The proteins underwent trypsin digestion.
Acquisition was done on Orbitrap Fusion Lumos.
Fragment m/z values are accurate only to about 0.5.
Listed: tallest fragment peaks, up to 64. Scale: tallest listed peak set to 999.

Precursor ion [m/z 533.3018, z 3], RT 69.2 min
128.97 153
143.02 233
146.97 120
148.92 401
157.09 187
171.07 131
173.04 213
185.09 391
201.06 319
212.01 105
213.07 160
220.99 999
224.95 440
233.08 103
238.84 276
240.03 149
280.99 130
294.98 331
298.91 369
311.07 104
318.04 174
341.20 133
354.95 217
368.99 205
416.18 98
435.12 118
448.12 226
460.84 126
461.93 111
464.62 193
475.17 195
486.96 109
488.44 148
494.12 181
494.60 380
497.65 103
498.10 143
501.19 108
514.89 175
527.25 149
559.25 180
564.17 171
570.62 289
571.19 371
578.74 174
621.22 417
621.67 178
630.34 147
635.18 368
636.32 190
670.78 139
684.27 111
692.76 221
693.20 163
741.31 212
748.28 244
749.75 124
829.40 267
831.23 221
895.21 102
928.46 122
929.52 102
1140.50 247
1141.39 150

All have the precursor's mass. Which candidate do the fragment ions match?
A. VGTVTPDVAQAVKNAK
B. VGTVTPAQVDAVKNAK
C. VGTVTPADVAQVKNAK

Answer: A
Matches among the b and y ions: 12 for A, 10 for B and 10 for C.

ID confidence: firm
Fragment matches:
146.97,y1
157.09,b2
559.25,y5
571.19,y11++
621.22,y12++
630.34,y6
670.78,y13++
829.40,y8
928.46,y9
1140.50,y11
1141.39,y11 M+1